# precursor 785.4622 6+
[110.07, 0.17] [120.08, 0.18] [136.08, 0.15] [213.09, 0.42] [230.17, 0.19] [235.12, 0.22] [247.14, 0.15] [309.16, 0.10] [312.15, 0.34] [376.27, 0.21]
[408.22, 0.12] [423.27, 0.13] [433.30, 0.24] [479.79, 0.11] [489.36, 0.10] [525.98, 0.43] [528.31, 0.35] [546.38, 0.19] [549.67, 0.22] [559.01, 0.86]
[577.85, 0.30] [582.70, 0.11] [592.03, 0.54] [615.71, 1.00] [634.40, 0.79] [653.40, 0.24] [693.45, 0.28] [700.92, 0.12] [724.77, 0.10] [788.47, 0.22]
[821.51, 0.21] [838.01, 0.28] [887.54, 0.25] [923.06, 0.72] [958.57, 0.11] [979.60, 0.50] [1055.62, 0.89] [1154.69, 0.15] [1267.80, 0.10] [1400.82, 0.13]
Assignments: 376.27 y1 | 433.30 y2 | 546.38 y3 | 693.45 y4 | 821.51 y5 | 958.57 y6 | 479.79 y6 2+ | 1055.62 y7 | 528.31 y7 2+ | 1400.82 y10 | 700.92 y10 2+ | 577.85 b6 2+ | 1267.80 b7 | 634.40 b7 2+ | 423.27 b7 3+ | 788.47 b10 2+ | 525.98 b10 3+ | 838.01 b11 2+ | 559.01 b11 3+ | 887.54 b12 2+ | 592.03 b12 3+ | 923.06 b13 2+ | 615.71 b13 3+ | 979.60 b14 2+ | 653.40 b14 3+ | 213.09 int(PD) | 235.12 int(PH) | 247.14 int(VF) | 309.16 int(PPN) | 312.15 int(PDV) | 408.22 int(PPNV) | 110.07 imm H | 120.08 imm F | 136.08 imm Y | 230.17 whole tag
Peptide: (+229.16)-YLPGHK(+229.16)LPPNVVAIPDVVQAATGADILVFVVPHQFIGK(+229.16) (prob. 0.90)
PTMs: a TMT 6/10/11-plex tag on the N-terminus, a TMT 6/10/11-plex tag on K6 and a TMT 6/10/11-plex tag on K38
Calculated monoisotopic mass: 4706.7289 Da
Bonds covered: 15 of 37
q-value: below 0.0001
From protein: Glycerol-3-phosphate dehydrogenase [NAD(+)], cytoplasmic (Gpd1, P13707)
Location: 63-100
Species: Mus musculus
Order not fixed by the main ion series: Y1-K6, P8-N10, P15-V28, F29-V31

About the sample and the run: Taxon: Mus musculus. Experimental condition: strain: C57BL/6N; sex: male and female mixed in TMT set. The protein sample was treated with trypsin for digestion. Tandem mass spectra were obtained on Orbitrap Exploris 240 by means of HCD fragmentation.